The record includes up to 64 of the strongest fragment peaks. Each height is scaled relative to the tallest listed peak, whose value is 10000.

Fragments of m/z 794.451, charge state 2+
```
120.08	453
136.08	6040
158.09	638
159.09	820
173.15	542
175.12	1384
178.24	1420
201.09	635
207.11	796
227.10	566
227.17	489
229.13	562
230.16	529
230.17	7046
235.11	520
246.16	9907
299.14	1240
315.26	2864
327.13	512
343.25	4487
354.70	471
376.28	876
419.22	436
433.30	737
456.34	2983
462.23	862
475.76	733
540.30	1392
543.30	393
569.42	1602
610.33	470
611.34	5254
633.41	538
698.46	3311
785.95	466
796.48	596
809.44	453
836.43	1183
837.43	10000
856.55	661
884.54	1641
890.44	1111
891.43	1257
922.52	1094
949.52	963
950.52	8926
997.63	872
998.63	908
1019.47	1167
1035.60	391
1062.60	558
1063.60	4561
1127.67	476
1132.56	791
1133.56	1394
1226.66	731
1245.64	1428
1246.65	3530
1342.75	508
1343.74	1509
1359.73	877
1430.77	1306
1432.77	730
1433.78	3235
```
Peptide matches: {"[+229.1629]-ILIEWLETDAR": "99%"}
PTMs: a TMT 6/10/11-plex tag on the N-terminus; Elemental formula: C70[13C]4H119N16[15N]O21; Theoretical neutral mass: 1586.8871 Da; Explained intensity: 41%; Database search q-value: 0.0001; Protein match: AB hydrolase-1 domain-containing protein (EPHX2, A0ABI7ZL20); Order taken from the database: T8-D9
Fragment ions:
175.12 y1 +R
246.16 y2 +A
462.23 y4 +TD
890.44 y7 +WLE
1019.47 y8 +E
1132.56 y9 +I
1245.64 y10 +L
343.25 b1 +[+229.1629]-I
456.34 b2 +L
569.42 b3 +I
698.46 b4 +E
884.54 b5 +W
997.63 b6 +L
1342.75 b9 +ETD
158.09 y1-17
229.13 y2-17
315.26 a1
856.55 a5
159.09 immonium W
230.17 tag ion
891.43 y7 M+1
998.63 b6 M+1

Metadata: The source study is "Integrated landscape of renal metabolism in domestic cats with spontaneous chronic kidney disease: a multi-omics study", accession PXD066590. Species: Felis catus. Recorded for this sample: material: kidney medulla. Protein cleavage by trypsin. Recorded on Orbitrap Fusion Lumos.